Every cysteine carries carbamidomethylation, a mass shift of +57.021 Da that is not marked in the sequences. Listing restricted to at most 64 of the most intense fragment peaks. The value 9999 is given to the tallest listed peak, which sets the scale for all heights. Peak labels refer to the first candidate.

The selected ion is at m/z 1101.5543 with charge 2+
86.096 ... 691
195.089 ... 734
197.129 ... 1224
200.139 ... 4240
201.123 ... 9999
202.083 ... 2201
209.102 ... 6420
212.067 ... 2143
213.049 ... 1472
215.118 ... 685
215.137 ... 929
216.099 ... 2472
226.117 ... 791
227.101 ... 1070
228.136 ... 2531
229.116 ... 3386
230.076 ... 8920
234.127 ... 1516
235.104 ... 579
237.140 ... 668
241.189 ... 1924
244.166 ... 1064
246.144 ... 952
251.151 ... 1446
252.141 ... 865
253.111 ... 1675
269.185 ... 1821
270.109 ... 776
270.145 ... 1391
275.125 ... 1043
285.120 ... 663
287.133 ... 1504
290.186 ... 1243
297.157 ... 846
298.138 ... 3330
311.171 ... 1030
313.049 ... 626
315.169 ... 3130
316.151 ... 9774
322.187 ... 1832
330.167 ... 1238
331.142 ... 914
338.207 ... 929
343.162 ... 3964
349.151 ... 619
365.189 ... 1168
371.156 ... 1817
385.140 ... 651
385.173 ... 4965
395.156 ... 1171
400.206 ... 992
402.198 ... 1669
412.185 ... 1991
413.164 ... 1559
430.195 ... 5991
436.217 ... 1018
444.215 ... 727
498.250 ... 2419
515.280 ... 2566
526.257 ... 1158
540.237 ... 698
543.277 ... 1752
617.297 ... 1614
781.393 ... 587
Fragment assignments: 201.123 b2 | 316.151 b3 | 430.195 b4 | 343.162 int LDN | 229.116 y2-NH3 | 298.138 b3-H2O | 315.169 int NIS | 515.280 a5 | 228.136 y2-H2O | 412.185 b4-H2O | 322.187 int LHA | 543.277 b5 | 402.198 a4 | 617.297 y5 | 413.164 b4-NH3 | 287.133 int SQA | 330.167 int LSE | 526.257 b5-NH3 | 246.144 y2 | 297.157 int NIS-H2O | 86.096 imm(L/I) | 349.151 int AYN
Top candidate: SLDNISQALSELSNLHAYNL (60%)
Observed mass: 2201.094 Da

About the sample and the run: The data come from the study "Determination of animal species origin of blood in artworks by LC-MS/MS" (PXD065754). Tryptic digestion (2 h, 25 °C, 50 mM NH4HCO3), C18 cleanup, dried; nanoLC on PepMap C18 trap and analytical column, formic acid water/acetonitrile gradient, ESI-Q-TOF MS/MS in positive mode, data-dependent top-10 fragmentation. The enzyme used for digestion was trypsin. Mass spectrometer used: timsTOF HT.